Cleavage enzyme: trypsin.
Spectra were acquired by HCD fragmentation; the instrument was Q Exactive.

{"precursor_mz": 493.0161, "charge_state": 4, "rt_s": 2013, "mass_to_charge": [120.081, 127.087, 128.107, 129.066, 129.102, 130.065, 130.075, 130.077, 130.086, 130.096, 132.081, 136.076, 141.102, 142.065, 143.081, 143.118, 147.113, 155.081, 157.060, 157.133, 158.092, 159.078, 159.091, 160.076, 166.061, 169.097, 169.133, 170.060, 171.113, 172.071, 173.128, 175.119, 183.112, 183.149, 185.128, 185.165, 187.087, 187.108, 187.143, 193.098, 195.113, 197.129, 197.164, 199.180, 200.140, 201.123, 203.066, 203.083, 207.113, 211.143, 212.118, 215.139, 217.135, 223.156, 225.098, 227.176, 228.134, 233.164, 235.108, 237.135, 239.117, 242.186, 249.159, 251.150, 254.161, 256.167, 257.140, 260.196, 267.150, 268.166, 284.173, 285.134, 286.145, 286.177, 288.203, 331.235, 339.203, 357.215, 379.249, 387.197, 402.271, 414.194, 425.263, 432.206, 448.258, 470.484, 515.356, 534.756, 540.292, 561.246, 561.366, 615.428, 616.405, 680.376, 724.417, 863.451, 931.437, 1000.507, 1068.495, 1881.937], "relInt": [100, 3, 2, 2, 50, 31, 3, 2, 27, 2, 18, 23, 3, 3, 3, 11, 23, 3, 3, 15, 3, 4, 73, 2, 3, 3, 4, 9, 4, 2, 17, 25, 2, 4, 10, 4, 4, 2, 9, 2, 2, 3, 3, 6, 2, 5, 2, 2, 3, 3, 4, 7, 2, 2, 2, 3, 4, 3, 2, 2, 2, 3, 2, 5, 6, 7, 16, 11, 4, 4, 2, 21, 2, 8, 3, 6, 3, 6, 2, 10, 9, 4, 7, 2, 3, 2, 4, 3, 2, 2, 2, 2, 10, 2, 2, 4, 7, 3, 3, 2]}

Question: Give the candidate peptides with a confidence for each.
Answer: HFFEVDRHWVTLAALK
Est. probability: 99%

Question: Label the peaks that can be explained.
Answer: 147.113 y1; 260.196 y2; 331.235 y3; 402.271 y4; 515.356 y5; 616.405 y6; 285.134 b2; 432.206 b3; 561.246 b4; 931.437 b7; 1068.495 b8; 534.756 b8++; 129.102 y1-H2O; 130.086 y1-NH3; 242.186 y2-H2O; 414.194 b3-H2O; 257.140 a2; 143.081 internal AA; 157.133 internal LA-CO; 173.128 internal VT-CO; 183.112 internal VT-H2O; 185.128 internal LA; 187.143 internal TL-CO; 197.129 internal TL-H2O; 201.123 internal VT; 215.139 internal TL; 256.167 internal LAA; 268.166 internal TLA-H2O; 286.177 internal TLA; 357.215 internal TLAA; 120.081 imm F; 159.091 imm W

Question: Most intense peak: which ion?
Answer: The peak at m/z 120.081 is imm F: the immonium ion of phenylalanine.

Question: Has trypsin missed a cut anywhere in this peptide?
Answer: 1 (after R7).